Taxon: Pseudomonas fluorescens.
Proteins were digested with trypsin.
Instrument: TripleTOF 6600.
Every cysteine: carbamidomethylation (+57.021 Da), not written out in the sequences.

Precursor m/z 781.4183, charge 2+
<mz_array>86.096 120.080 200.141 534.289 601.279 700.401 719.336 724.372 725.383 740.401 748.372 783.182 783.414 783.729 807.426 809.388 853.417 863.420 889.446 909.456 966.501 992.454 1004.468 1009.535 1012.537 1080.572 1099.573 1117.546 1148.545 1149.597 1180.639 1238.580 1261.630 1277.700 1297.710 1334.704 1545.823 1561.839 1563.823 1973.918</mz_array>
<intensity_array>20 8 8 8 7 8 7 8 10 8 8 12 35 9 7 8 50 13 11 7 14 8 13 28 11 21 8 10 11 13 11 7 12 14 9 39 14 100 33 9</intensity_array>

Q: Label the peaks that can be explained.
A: y5 = 724.372, y6 = 853.417, y7 = 966.501, y9 = 1180.639, y10 = 1277.700, y11 = 1334.704, a2 = 200.141, precursor = 1561.839, immonium L/I = 86.096

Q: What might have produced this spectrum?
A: NLGPTLIEWVTYR
Probability: 0.99

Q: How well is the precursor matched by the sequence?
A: With a calculated m/z of 781.4223, the error comes to -5.1 ppm.

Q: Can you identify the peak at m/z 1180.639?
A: The peak at m/z 1180.639 belongs to y9, i.e. the last 9 residues (TLIEWVTYR), charge 1+.